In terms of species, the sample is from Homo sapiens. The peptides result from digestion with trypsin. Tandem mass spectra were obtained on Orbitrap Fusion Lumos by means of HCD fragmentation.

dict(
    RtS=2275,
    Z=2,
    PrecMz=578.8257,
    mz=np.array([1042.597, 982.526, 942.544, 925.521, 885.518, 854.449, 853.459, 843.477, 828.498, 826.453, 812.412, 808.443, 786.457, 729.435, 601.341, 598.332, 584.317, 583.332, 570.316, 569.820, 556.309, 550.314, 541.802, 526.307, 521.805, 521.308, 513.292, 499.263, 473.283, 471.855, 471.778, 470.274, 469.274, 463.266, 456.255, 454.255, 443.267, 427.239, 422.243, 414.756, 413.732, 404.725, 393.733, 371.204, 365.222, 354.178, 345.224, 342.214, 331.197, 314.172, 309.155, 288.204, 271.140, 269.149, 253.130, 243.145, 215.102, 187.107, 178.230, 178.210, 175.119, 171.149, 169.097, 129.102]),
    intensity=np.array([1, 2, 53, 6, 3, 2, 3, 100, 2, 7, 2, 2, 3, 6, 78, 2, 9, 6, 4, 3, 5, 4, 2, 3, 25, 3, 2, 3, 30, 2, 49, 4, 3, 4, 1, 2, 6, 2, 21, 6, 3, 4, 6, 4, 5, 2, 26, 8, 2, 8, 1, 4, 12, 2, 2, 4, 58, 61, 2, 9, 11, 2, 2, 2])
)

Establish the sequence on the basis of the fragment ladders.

The uncharged mass of the precursor at m/z 578.8257 (2+) is 1155.637 Da.

y series (read from the C-terminus; start 19.018, water plus a proton):
y1 175.119: +156.101 = R
y2 288.204: +113.085 = L/I
y3 345.224: +57.020 = G
y4 473.283: +128.059 = Q
y5 601.341: +128.058 = Q
y ion 843.477: +242.136 = possibly E + L/I, or K + N (order not shown)
y ion 942.544: +99.067 = V
End of the y ladder to MH+: 214.10 = possibly D + V (order not shown)

We read the b series from the N-terminus, starting from a proton (1.007):
b2 215.102: +214.095 = possibly D + V (order not shown)
b3 314.172: +99.070 = V
b ion 556.309: +242.137 = possibly E + L/I, or K + N (order not shown)
b ion 982.526: +426.217 = a gap of unknown composition
Remainder from the last b ion to MH+ minus water: 156.11 = R

Together the steps give [214.095]V[242.137]QQGLR, with each open stretch written as its mass. L = Leu or Ile.

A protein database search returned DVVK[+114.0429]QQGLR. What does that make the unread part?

DV accounts for the 214.095 gap (calc. 214.095).
K[+114.0429] accounts for the 242.137 gap (calc. 242.138).
The whole peptide comes to 1155.636 Da, against 1155.637 measured.

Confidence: 99%
Fragment annotation: y1 = 175.12, a2 = 187.11, b2 = 215.10, y2 = 288.20, b3 = 314.17, VK[+114.0429] internal = 342.21, y3 = 345.22, K[+114.0429]Q internal = 371.20, y6-NH3++ = 413.73, y6++ = 422.24, y4-NH3 = 456.26, y7-NH3++ = 463.27, VK[+114.0429]Q internal = 470.27, y7++ = 471.78, y4 = 473.28, K[+114.0429]QQ internal = 499.26, y8++ = 521.31, b4 = 556.31, parent-H2O++ = 569.82, parent-NH3++ = 570.32, y5-NH3 = 584.32, VK[+114.0429]QQ internal = 598.33, y5 = 601.34, y6-NH3 = 826.45, y6 = 843.48, y7-NH3 = 925.52, y7 = 942.54, b8 = 982.53